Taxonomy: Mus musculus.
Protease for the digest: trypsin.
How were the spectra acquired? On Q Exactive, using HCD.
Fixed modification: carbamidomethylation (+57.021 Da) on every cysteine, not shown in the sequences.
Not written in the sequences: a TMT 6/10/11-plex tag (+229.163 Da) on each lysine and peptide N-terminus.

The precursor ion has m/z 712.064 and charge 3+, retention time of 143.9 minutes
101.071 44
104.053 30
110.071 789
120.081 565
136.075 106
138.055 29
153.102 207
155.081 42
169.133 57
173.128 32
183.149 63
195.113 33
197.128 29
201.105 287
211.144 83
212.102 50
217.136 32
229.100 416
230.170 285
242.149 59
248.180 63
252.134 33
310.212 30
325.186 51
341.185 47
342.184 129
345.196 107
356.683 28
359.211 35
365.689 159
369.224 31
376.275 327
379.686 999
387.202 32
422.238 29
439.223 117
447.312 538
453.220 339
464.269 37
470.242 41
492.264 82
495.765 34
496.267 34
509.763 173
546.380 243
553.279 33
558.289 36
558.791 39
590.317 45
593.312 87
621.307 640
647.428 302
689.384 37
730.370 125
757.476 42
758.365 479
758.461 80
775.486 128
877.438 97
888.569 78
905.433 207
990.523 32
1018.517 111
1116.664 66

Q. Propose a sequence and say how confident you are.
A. DFEHFLPMLQTVAK - very high, 99%

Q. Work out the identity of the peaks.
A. 379.686 -> b4++; 110.071 -> Imm-H; 621.307 -> b3; 120.081 -> Imm-F; 447.312 -> y2; 758.365 -> b4; 229.100 -> int(PM); 453.220 -> b5++; 376.275 -> y1; 647.428 -> y4; 201.105 -> int(PM-CO); 230.170 -> tag ion; 546.380 -> y3; 905.433 -> b5; 509.763 -> b6++; 342.184 -> int(LPM); 775.486 -> y5; 730.370 -> a4; 1018.517 -> b6; 345.196 -> b1; 877.438 -> a5; 593.312 -> a3; 211.144 -> int(LP); 492.264 -> b2; 758.461 -> y5-NH3; 888.569 -> y6; 1116.664 -> y8; 183.149 -> int(LP-CO); 242.149 -> int(LQ); 101.071 -> Imm-Q; 757.476 -> y5-H2O; 470.242 -> int(PMLQ); 558.791 -> b7++ isotope; 464.269 -> a2; 558.289 -> b7++; 990.523 -> a6; 104.053 -> Imm-M

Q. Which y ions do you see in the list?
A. y1, y2, y3, y4, y5, y6 and y8.

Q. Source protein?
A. Myosin light polypeptide 6 (Myl6, Q60605), residues 66 to 79.